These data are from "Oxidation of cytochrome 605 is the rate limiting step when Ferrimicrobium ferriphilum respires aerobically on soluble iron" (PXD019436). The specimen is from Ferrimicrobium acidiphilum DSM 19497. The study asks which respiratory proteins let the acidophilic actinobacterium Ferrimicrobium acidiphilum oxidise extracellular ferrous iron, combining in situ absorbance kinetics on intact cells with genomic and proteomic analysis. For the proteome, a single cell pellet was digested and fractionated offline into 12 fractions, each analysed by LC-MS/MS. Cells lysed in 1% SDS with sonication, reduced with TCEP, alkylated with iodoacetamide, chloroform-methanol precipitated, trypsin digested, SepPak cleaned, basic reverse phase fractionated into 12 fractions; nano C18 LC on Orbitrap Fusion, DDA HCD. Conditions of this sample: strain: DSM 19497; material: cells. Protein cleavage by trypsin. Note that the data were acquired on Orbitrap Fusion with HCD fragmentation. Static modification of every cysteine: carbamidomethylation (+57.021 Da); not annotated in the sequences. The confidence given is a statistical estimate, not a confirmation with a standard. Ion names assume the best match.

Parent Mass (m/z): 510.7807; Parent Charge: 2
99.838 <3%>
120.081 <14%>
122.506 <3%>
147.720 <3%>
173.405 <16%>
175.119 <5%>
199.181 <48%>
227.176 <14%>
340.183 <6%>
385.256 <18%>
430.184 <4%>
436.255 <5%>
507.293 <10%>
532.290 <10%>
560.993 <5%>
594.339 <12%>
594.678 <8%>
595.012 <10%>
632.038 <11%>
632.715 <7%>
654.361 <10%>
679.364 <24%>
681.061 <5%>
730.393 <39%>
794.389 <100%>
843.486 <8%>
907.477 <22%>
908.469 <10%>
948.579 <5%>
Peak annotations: 175.119 y1 +R, 385.256 y3 +PI, 532.290 y4 +M(ox), 679.364 y5 +F, 340.183 y5^2, 794.389 y6 +D, 907.477 y7 +L, 227.176 b2 +LL, 730.393 y6-CH4SO, 199.181 a2, 120.081 imm(F)
Proposed sequence: LLDFM(ox)PIR
Confidence: 99%
Modifications: oxidation on M5; Monoisotopic mass: 1019.5474 Da; Cleavages seen: 6 of 7; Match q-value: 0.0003; Protein: Trehalase (FEAC_05640, A0A0D8FX71); Position in protein: 87-94; Precursor neutral mass: 1019.547 Da